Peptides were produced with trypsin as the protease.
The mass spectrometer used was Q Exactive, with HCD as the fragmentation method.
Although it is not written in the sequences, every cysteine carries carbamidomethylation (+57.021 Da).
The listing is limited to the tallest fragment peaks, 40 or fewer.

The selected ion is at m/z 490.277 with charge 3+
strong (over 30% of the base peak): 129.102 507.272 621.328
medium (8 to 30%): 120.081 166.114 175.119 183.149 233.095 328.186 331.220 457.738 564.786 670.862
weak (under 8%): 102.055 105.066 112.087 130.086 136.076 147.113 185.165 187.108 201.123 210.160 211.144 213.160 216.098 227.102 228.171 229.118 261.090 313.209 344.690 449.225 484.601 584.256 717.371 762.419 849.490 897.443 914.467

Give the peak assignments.
175.119 y1, 331.220 y2, 166.114 y2^2, 344.690 y5^2, 914.467 y7, 457.738 y7^2, 507.272 y8^2, 564.786 y9^2, 621.328 y10^2, 670.862 y11^2, 228.171 b2, 313.209 y2-18, 897.443 y7-17, 449.225 y7-17^2, 210.160 b2-18, 211.144 b2-17, 484.601 precursor-17^3, 185.165 VI-28 internal, 201.123 ID-28 internal, 213.160 VI internal, 227.102 PE internal, 229.118 ID internal, 328.186 VID internal, 584.256 PEEID internal, 102.055 immonium E, 112.087 immonium R-17

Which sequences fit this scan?
  KVIDVPEEIDRR	99%

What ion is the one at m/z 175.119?
m/z 175.119, ion y1, the last residue (R), charge 1+.

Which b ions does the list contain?
b2.

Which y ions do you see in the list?
y1, y2, y5, y7, y8, y9, y10 and y11.

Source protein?
Adenosylhomocysteinase (ahcY, A3DEQ3, Acetivibrio thermocellus), residues 375 to 386.